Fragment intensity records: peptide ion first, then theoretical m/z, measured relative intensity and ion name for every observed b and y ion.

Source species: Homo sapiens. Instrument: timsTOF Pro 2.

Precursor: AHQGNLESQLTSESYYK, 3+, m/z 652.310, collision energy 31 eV
337.162 526 b_3
375.680 643 b_7^2
394.183 385 b_4
473.239 492 y_3
483.225 775 b_9^2
508.226 668 b_5
539.767 784 b_10^2
560.271 44 y_4
621.310 443 b_6
689.314 663 y_5
750.353 999 b_7
776.346 443 y_6
837.385 400 b_8
877.394 634 y_7
965.444 409 b_9
990.478 458 y_8
1078.528 278 b_10
1118.536 336 y_9
1205.568 283 y_10

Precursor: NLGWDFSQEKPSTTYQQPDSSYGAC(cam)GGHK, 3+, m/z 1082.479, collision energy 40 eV
618.259 469 y_12^2
682.288 787 y_13^2
686.304 580 y_7
733.330 324 b_6
820.362 474 b_7
849.367 524 y_8
928.897 999 y_17^2
936.399 391 y_9
941.934 675 b_16^2
1005.963 764 b_17^2
1077.464 318 b_9
1084.987 50 y_20^2
1235.511 346 y_12
1257.053 569 y_23^2
1330.588 430 y_24^2
1491.628 240 y_14

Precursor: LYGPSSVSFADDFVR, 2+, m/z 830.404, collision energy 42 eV
274.187 80 y_2
277.155 106 b_2
334.176 73 b_3
421.256 126 y_3
431.229 35 b_4
518.261 73 b_5
536.283 145 y_4
605.293 45 b_6
651.310 178 y_5
704.361 70 b_7
722.347 278 y_6
791.393 49 b_8
869.415 526 y_7
938.462 22 b_9
956.447 999 y_8
1009.499 23 b_10
1055.516 297 y_9
1124.526 51 b_11
1142.548 195 y_10
1229.580 128 y_11
1239.553 33 b_12
1326.632 57 y_12
1383.654 90 y_13
1386.621 10 b_13
1546.717 22 y_14

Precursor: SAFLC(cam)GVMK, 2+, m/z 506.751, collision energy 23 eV
278.153 267 y_2
306.145 304 b_3
377.222 280 y_3
434.243 400 y_4
579.260 221 b_5
594.274 366 y_5
636.281 258 b_6
707.358 753 y_6
735.349 412 b_7
854.426 999 y_7
866.390 206 b_8
925.463 301 y_8

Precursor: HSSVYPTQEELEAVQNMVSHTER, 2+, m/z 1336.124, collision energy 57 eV
312.130 348 b_3
542.268 382 y_4
574.262 999 b_5
629.300 382 y_5
859.409 485 y_7
973.452 377 y_8
1158.506 508 b_10

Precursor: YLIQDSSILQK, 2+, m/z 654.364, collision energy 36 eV
277.155 555 b_2
388.255 548 y_3
501.340 381 y_4
518.297 611 b_4
588.372 659 y_5
633.324 763 b_5
675.404 770 y_6
790.430 999 y_7
918.489 749 y_8
1031.573 590 y_9
1033.556 354 b_9
1144.657 229 y_10

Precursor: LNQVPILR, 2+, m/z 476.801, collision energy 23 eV
228.134 176 b_2
288.203 267 y_2
356.193 112 b_3
401.287 150 y_3
552.314 251 b_5
597.408 425 y_5
665.398 244 b_6
725.467 999 y_6
778.482 144 b_7

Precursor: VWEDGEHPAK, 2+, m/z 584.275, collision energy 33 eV
415.198 731 b_3
452.262 999 y_4
638.326 870 y_6
753.353 712 y_7
882.395 712 y_8
1021.437 657 b_9

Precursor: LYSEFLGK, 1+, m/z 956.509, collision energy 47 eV
464.287 660 y_4
493.229 751 b_4
680.361 644 y_6
753.382 462 b_6
810.403 999 b_7

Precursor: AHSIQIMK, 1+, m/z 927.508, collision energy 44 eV
296.135 999 b_3
409.219 894 b_4
519.296 723 y_4
537.278 682 b_5
650.362 966 b_6
719.412 812 y_6
781.403 779 b_7
856.471 503 y_7

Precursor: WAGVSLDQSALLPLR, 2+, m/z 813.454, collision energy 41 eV
258.124 330 b_2
315.145 999 b_3
385.256 657 y_3
414.214 229 b_4
498.340 186 y_4
501.246 182 b_5
611.424 120 y_5
682.461 199 y_6
729.357 193 b_7
769.493 199 y_7
857.415 225 b_8
897.552 107 y_8
944.447 280 b_9
1012.579 302 y_9
1015.484 225 b_10
1125.663 160 y_10
1212.695 252 y_11
1241.652 169 b_12
1311.763 190 y_12
1368.785 201 y_13
1439.822 118 y_14

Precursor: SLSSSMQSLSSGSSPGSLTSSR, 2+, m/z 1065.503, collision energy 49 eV
349.183 532 y_3
450.231 999 y_4
462.219 487 b_5
563.315 570 y_5
650.347 58 y_6
707.368 577 y_7
721.319 819 b_7
804.421 416 y_8
891.453 365 y_9
921.435 295 b_9
978.485 833 y_10
1035.506 577 y_11
1095.499 327 b_11
1122.539 314 y_12
1209.571 692 y_13
1322.655 448 y_14
1326.584 320 b_14

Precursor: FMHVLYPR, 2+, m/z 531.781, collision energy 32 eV
272.172 520 y_2
416.175 382 b_3
435.235 150 y_3
515.244 569 b_4
548.319 999 y_4
628.328 280 b_5
647.388 979 y_5
784.446 341 y_6
915.487 309 y_7

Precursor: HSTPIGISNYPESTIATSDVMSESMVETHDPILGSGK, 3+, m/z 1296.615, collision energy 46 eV
593.304 86 b_6
626.830 293 y_12^2
671.409 279 y_7
706.388 330 b_7
786.436 279 y_8
793.420 227 b_8
907.463 149 b_9
923.495 169 y_9
1070.526 187 b_10
1296.612 497 y_25^2
1296.622 999 b_12